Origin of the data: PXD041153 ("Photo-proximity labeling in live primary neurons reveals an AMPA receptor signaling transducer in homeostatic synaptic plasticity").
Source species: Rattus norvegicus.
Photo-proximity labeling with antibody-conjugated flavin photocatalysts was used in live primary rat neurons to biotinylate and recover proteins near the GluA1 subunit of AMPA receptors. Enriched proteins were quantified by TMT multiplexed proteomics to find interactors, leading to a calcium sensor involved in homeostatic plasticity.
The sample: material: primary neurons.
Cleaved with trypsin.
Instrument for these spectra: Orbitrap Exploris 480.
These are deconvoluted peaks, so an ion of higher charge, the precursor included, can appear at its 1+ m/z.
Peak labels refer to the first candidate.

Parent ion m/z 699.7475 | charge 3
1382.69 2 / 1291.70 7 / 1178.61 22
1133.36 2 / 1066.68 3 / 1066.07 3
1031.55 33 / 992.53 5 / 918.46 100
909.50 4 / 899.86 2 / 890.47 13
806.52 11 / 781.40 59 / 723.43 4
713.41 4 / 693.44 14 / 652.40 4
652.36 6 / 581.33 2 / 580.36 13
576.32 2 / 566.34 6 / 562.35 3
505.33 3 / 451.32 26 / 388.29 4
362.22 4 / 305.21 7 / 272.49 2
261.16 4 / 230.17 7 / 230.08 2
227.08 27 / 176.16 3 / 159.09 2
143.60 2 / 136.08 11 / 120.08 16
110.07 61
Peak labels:
imm. H 110.07
imm. F 120.08
internal IF 261.16
tag ion 305.21
y1 451.32
y2-H2O 562.35
y2 580.36
b2 581.33
b3 652.36
y3 693.44
y9++ 723.43
b4 781.40
y4 806.52
a5 890.47
b5 918.46
b6 1031.55
y6 1066.68
b7 1178.61
b8 1291.70
Interpretation: [TMTpro]-EFAEHIFLLLEK[TMTpro] - very high
Modified residues: a TMTpro tag on the N-terminus and a TMTpro tag on K12
Chemical formula: C88[13C]14H159N17[15N]4O25
Calculated mass: 2096.2167 Da
Backbone bonds with an ion: 10 of 11
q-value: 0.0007
Protein: N-acylneuraminate cytidylyltransferase (Cmas, P69060)
Location: 414-425
Taxon: Rattus norvegicus